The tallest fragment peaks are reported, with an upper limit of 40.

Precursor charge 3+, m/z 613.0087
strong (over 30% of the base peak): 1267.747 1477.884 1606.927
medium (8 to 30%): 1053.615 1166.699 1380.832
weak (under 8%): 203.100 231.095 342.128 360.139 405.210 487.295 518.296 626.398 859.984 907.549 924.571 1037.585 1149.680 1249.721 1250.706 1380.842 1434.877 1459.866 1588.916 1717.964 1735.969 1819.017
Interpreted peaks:
- 626.398: y5
- 924.571: y8 +AAR
- 1053.615: y9 +E
- 1166.699: y10 +L
- 1267.747: y11 +T
- 1380.832: y12 +I
- 1477.884: y13 +P
- 1606.927: y14 +E
- 1735.969: y15 +E
- 231.095: b2 +TE
- 360.139: b3 +E
- 907.549: y8-NH3
- 1149.680: y10-NH3
- 1459.866: y13-H2O
- 1588.916: y14-H2O
- 1717.964: y15-H2O
- 342.128: b3-H2O
- 203.100: a2
Shortlist:
  TEEPITLEAARPQIIR (99%)
Formula: C80H137N23O26
Monoisotopic mass: 1836.0105 Da
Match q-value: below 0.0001
Protein match: Parvulin-like PPIase (CCNA_03163, A0A0H3CAX1)
Protein positions: 243-258
Species: Caulobacter vibrioides
Residues whose order the peaks leave open: A9-R11, P12-R16

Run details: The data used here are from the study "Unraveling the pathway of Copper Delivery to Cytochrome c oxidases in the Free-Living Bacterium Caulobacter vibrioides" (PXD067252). This sample is of Caulobacter vibrioides NA1000 origin. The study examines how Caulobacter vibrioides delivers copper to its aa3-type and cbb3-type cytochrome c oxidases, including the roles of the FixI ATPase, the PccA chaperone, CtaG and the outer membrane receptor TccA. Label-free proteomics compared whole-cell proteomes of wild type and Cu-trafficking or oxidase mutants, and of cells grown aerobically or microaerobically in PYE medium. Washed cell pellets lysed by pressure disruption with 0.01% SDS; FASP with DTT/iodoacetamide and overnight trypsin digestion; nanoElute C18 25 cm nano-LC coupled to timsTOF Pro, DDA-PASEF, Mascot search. Experimental condition: strain: NA1000; material: whole cells. Proteolysis was carried out with trypsin. The mass spectrometer was timsTOF Pro.